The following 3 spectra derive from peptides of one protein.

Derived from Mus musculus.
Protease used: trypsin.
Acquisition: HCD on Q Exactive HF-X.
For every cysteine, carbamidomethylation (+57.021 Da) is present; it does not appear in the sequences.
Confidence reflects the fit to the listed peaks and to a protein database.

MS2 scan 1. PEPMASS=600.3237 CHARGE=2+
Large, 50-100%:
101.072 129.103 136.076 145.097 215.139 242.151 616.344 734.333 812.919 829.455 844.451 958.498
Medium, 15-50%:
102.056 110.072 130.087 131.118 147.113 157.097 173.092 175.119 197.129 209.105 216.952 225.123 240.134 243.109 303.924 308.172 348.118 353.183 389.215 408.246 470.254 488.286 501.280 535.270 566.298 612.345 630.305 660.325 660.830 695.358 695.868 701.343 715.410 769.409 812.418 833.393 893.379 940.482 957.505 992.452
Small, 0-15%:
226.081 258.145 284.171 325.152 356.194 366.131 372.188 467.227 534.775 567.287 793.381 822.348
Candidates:
  ELQNVQVNQK (confident)
Peak assignments: 101.072 -> immonium Q, 102.056 -> a1, 129.103 -> y1-H2O, 130.087 -> y1-NH3, 147.113 -> y1, 215.139 -> a2, 225.123 -> b2-H2O, 258.145 -> y2-NH3, 353.183 -> b3-H2O, 356.194 -> internal LQN, 372.188 -> y3-NH3, 389.215 -> y3, 467.227 -> b4-H2O, 488.286 -> y4, 566.298 -> b5-H2O, 616.344 -> y5, 715.410 -> y6, 829.455 -> y7, 940.482 -> y8-NH3, 957.505 -> y8

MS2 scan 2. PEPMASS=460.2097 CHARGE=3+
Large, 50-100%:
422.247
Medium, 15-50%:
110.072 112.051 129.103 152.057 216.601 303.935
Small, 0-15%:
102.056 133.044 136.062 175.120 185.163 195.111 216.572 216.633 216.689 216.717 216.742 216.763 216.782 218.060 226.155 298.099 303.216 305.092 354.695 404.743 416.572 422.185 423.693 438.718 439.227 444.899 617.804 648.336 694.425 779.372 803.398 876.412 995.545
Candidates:
  CGSPTPMETDKR (confident)
Peak assignments: 102.056 -> immonium E, 133.044 -> a1, 175.120 -> y1, 218.060 -> b2, 303.216 -> y2, 305.092 -> b3, 438.718 -> y7²⁺, 648.336 -> y5, 779.372 -> y6

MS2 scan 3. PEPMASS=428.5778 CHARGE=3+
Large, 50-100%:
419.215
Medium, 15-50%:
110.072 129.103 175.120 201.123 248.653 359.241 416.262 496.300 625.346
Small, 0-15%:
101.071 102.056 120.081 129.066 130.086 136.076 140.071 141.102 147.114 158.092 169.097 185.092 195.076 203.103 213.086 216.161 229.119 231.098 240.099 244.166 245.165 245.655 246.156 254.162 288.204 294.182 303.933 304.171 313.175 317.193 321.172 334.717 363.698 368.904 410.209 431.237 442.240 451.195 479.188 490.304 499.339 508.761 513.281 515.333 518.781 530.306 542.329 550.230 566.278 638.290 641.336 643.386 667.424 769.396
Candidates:
  LRGDAQQVVAAR (confident)
Peak assignments: 101.071 -> immonium Q, 158.092 -> y1-NH3, 175.120 -> y1, 246.156 -> y2, 317.193 -> y3, 321.172 -> b6²⁺, 416.262 -> y4, 442.240 -> b4, 513.281 -> b5, 515.333 -> y5, 641.336 -> b6, 643.386 -> y6, 769.396 -> b7

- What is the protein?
  Kinase (Itpkb, B2RXC2).

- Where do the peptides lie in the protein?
  LRGDAQQVVAAR (111-122), ELQNVQVNQK (142-151), CGSPTPMETDKR (272-283).

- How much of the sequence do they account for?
  34 of its 942 residues (4%).